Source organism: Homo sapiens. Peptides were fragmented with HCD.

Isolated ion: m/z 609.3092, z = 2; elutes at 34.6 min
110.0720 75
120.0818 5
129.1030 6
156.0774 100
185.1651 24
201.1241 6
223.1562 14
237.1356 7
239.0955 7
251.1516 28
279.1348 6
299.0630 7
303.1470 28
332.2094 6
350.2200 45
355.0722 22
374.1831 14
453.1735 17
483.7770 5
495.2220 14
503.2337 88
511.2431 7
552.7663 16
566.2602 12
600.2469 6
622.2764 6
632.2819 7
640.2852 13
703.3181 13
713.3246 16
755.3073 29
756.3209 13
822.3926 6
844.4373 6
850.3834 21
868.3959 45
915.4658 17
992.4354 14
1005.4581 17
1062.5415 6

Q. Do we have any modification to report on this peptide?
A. Nope.

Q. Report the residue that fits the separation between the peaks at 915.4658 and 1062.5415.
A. A residue mass of 147.0684, that of phenylalanine (F), matches the observed gap of 147.0757.

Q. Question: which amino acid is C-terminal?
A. H (histidine).

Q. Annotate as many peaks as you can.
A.
mz,ion
110.0720,H immonium
120.0818,F immonium
156.0774,y1+
185.1651,a2+
223.1562,int. HL-CO
237.1356,int. VH
251.1516,int. HL
303.1470,y2+
332.2094,b3-H2O+
350.2200,b3+
374.1831,y3+
453.1735,int. DEHA
495.2220,int. HLDE
503.2337,y8++
511.2431,y4+
552.7663,y9++
622.2764,y5-H2O+
640.2852,y5+
755.3073,y6+
844.4373,b7+
850.3834,y7-H2O+
868.3959,y7+
915.4658,b8+
1005.4581,y8+
1062.5415,b9+

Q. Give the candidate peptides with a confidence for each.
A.
1. LVHLDEHAFH: high, 99%

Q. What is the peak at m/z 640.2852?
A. Peak m/z 640.2852 -> y5+: the last 5 residues (EHAFH), charge 1+.